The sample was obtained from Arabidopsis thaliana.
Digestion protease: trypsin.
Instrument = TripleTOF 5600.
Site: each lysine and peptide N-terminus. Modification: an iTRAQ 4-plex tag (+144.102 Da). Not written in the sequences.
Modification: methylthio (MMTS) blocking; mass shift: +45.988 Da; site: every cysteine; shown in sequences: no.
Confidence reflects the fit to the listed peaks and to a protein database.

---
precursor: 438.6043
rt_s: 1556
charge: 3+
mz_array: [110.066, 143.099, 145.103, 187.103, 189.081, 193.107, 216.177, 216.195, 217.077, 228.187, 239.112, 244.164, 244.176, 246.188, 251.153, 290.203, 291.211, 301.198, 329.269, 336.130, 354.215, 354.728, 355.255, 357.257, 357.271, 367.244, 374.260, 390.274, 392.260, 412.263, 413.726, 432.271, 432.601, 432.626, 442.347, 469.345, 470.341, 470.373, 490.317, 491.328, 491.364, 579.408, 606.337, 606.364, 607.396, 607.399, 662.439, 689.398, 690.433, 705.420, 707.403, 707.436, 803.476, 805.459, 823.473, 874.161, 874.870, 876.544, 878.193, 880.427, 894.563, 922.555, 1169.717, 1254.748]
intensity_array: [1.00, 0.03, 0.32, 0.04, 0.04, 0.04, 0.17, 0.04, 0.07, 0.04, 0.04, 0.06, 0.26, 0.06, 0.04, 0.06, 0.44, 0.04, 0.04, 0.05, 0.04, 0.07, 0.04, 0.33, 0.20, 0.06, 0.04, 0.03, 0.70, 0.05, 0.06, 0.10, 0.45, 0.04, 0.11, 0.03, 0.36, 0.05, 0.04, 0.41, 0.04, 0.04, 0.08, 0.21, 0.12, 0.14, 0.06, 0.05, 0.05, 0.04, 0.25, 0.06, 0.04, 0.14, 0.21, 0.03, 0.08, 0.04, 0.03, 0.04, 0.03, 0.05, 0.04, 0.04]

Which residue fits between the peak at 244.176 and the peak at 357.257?
Gap: 113.081 | Match: leucine or isoleucine (L/I) | Residue mass: 113.084

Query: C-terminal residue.
K, that is, lysine.

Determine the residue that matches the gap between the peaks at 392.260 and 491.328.
The interval measures 99.068 and matches valine (V), residue mass 99.068.

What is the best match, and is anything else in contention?
VLIHTDVTK
Assignment confidence: near certain

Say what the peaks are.
216.177: a1 | 239.112: int HT | 244.176: b1 | 291.211: y1 | 329.269: a2 | 354.728: b5 2+ | 357.257: b2 | 392.260: y2 | 413.726: y6-H2O 2+ | 432.601: prec-H2O 3+ | 442.347: a3 | 470.341: b3 | 491.328: y3 | 579.408: a4 | 606.364: y4 | 607.399: b4 | 689.398: y5-H2O | 690.433: b5-H2O | 707.403: y5 | 805.459: b6-H2O | 823.473: b6 | 922.555: b7

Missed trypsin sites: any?
No site was missed.

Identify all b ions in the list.
b1, b2, b3, b4, b5, b6 and b7.

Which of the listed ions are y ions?
y1, y2, y3, y4 and y5.

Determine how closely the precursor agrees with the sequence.
Compared with the calculated m/z (438.6059), the error amounts to -3.6 ppm.